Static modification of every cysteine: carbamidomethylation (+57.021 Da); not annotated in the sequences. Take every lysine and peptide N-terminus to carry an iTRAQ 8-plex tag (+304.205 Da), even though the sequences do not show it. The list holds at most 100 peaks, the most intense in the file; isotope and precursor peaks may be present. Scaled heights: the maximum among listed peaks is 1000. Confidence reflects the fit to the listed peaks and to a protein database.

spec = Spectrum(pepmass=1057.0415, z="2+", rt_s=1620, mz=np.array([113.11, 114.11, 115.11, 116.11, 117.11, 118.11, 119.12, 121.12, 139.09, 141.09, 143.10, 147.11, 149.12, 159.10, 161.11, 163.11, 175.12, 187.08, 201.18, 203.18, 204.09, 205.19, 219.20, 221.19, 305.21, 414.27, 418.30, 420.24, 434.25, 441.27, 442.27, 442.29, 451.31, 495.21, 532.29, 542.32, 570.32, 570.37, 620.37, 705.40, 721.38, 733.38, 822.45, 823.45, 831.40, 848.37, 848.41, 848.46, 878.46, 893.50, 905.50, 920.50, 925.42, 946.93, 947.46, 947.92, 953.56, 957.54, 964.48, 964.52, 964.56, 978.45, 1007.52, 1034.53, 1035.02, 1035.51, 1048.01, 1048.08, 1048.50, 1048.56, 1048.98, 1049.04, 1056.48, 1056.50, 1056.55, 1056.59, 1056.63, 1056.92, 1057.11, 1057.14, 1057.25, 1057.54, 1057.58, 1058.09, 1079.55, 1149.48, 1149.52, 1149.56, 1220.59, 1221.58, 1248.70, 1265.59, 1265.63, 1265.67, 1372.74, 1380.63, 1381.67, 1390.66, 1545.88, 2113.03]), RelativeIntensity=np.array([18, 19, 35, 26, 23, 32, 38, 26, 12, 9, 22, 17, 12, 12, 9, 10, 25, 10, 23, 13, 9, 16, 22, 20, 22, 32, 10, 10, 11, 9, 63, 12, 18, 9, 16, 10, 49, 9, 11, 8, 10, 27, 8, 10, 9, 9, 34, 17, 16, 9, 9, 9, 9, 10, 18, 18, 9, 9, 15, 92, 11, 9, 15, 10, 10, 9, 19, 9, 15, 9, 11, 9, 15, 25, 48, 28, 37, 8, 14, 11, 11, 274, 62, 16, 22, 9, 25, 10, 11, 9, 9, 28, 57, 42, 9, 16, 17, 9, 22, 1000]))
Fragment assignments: 175.12 -> y1 | 822.45 -> y7 | 964.52 -> y9 | 1079.55 -> y10 | 1265.63 -> y11 | 1380.63 -> y12 | 442.27 -> b1 | 570.32 -> b2 | 733.38 -> b3 | 848.41 -> b4 | 1149.52 -> b6 | 532.29 -> y4-NH3 | 831.40 -> b4-NH3 | 414.27 -> a1 | 705.40 -> a3 | 1048.01 -> precursor-H2O++ | 2113.03 -> precursor | 305.21 -> intact tag | 113.11 -> tag reporter | 114.11 -> tag reporter | 115.11 -> tag reporter | 116.11 -> tag reporter | 117.11 -> tag reporter | 118.11 -> tag reporter | 119.12 -> tag reporter | 121.12 -> tag reporter
Best candidate: HQYDWDAATTANFLR, probability 0.99
Modified residues: only the fixed ones
Formula: C88[13C]7H137N26[15N]O28
Theoretical neutral mass: 2112.0332 Da
Error: +16.7 ppm
Cleavages seen: 8 of 14
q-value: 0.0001
Neutral mass: 2112.068 Da
Order taken from the database: T9-L14

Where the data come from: The biological source of the sample is Arachis hypogaea. Sample details: run type: fraction series; material: shell; extract: high-pH reversed-phase peptide fraction; itraq channels: mixed treatment conditions. Protease: trypsin. Acquisition was done on TripleTOF 5600.